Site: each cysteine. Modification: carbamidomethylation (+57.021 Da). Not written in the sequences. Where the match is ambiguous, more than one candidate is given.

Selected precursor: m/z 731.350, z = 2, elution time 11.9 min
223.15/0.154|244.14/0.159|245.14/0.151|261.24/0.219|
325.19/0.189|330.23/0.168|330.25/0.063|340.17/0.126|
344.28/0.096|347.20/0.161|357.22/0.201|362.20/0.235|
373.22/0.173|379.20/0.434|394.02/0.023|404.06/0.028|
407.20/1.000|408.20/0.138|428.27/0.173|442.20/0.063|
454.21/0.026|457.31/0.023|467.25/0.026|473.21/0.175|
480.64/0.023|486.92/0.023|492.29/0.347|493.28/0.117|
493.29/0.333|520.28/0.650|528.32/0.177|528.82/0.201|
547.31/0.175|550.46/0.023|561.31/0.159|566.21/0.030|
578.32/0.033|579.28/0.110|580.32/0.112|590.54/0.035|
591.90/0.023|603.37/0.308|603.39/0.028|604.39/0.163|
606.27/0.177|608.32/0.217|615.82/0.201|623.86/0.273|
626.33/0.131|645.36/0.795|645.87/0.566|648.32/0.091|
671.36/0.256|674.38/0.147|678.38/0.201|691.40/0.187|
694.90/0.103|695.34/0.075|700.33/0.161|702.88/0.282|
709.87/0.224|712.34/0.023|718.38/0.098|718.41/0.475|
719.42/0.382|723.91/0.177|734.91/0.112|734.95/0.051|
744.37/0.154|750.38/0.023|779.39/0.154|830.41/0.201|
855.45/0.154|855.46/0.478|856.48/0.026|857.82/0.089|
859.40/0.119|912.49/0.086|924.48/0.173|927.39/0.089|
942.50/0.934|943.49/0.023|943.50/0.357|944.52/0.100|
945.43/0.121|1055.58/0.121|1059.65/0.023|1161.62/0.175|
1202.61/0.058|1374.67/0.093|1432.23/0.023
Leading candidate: GDAYISHDGGQTIK (very high, 99%)
Modified residues: none
Elemental formula: C62H96N18O23
Observed mass: 1460.685 Da
Order not fixed by the main ion series: G9-T12, I13-K14
Peak identities: b4 407.20; y9 942.50; y12(2+) 645.36; b5 520.28; y8 855.46; y7 718.41; a4 379.20; a5 492.29; y6 603.37; y13(2+) 702.88; y5-H2O or y10(2+) 528.32; y8(2+) 428.27; y9-H2O 924.48; b3 244.14; b7 744.37; b4 M+1 408.20; a10 945.43; y10 1055.58; b8 859.40; a6 579.28; y3-NH3 344.28; b12 1202.61; y8 M+1 856.48; y9 M+1 943.49

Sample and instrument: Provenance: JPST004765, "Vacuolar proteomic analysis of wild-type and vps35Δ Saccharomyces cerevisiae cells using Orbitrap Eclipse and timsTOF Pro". Material from Saccharomyces cerevisiae was analysed. Conditions of this sample: strain: BY4741; material: isolated vacuoles; genotype: vps35 deletion; time: stationary phase. The peptides come from proteins digested with trypsin. Fragment masses are of low resolution, good to about 0.5 m/z.